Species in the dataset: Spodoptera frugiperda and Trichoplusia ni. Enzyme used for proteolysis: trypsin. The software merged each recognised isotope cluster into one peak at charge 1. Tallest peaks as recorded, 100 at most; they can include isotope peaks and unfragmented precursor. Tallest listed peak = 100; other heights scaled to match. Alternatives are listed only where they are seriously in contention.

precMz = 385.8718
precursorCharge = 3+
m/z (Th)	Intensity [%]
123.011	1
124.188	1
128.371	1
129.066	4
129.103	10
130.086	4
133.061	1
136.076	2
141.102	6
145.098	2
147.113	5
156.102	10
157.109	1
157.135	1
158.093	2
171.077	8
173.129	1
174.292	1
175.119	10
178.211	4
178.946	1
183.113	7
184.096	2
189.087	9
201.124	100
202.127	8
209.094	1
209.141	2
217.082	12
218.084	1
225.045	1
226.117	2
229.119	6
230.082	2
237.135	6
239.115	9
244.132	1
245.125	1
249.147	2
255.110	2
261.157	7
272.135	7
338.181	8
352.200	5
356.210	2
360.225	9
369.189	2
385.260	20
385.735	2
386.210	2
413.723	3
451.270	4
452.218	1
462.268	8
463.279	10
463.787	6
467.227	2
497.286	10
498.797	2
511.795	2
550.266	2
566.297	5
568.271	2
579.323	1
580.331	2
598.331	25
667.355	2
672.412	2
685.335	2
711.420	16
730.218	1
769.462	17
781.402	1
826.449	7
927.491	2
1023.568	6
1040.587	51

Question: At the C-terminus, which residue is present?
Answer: Lysine, symbol K.

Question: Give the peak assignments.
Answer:
y1 +K: 147.113
y2 +N: 261.157
y3 +V: 360.225
y4 +H: 497.286
y4++: 249.147
y5 +T: 598.331
y6 +I: 711.420
y6++: 356.210
y7 +D: 826.449
y7++: 413.723
y8 +T: 927.491
y9 +I: 1040.587
b2 +DI: 229.119
y1-H2O: 129.103
y1-NH3: 130.086
y2-NH3: 244.132
y5-H2O: 580.331
y9-NH3: 1023.568
y9-H2O++: 511.795
a2: 201.124
int. TD-CO: 189.087
int. HV-CO: 209.141
int. TD: 217.082
int. HV: 237.135
int. TH: 239.115
int. THV: 338.181
int. ITH: 352.200
int. ITHV: 451.270
int. DITH: 467.227
a2 isotope: 202.127
int. TD isotope: 218.084

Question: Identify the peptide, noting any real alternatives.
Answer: DITDITHVNK
Confidence in the match: 99%

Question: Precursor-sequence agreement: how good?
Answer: Theory gives m/z 385.8717; the error is then +0.4 ppm.

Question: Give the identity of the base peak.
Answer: For m/z 201.124, the assignment is a2: the first 2 residues (DI), charge 1+, minus CO.

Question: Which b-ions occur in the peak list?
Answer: b2.